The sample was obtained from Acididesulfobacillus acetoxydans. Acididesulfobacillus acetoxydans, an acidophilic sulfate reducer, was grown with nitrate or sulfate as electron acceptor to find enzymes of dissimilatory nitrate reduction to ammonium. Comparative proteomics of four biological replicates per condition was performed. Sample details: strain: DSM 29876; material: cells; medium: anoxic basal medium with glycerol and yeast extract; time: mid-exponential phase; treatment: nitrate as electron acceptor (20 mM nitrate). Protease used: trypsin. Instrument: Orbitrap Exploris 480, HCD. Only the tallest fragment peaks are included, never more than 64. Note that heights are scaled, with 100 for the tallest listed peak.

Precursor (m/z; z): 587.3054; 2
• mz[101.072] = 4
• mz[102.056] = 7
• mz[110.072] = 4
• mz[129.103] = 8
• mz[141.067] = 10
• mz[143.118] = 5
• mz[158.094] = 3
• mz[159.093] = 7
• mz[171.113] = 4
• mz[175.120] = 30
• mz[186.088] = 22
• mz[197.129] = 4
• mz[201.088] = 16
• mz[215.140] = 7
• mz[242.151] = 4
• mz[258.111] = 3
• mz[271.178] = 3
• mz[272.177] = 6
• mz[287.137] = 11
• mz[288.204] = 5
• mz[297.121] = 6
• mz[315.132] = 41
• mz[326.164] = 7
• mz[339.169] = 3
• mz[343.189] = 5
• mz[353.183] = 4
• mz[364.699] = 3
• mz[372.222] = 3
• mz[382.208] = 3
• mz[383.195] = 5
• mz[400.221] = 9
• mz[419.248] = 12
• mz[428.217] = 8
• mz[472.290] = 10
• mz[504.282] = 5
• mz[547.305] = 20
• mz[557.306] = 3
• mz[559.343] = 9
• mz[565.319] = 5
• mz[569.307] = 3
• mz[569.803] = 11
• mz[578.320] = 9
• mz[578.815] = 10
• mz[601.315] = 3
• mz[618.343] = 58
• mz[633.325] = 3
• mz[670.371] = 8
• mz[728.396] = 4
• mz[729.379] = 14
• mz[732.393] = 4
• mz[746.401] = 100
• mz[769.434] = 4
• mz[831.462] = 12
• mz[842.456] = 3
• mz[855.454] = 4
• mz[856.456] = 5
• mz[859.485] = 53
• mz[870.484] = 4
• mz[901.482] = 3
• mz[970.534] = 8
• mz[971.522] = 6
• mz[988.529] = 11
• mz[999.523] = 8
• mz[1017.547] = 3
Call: GGAEIQAQMLR
Estimated confidence: probable, 90%
PTMs: none
Elemental formula: C48H84N16O16S
Calculated monoisotopic mass: 1172.5972 Da
Cleavages seen: 8 of 10
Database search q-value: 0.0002
Protein's organism: Acididesulfobacillus acetoxydans
Observed mass: 1172.596 Da
Residues whose order the peaks leave open: G1-A3
Peak labels:
| m/z | ion |
|---|---|
| 175.12 | y1 |
| 288.20 | y2 |
| 419.25 | y3 |
| 547.31 | y4 |
| 618.34 | y5 |
| 746.40 | y6 |
| 859.49 | y7 |
| 988.53 | y8 |
| 186.09 | b3 |
| 315.13 | b4 |
| 428.22 | b5 |
| 271.18 | y2-NH3 |
| 601.32 | y5-NH3 |
| 729.38 | y6-NH3 |
| 842.46 | y7-NH3 |
| 297.12 | b4-H2O |
| 158.09 | a3 |
| 287.14 | a4 |
| 400.22 | a5 |
| 201.09 | internal AE |
| 242.15 | internal IQ |
| 258.11 | internal GAE |
| 101.07 | immonium Q |
| 102.06 | immonium E |
Looks chimeric with: WRVVEVTER [z=2] - b2 343.19, y4 504.28, y5 633.33, b5 670.37, y6 732.39, y7 831.46, b7 870.48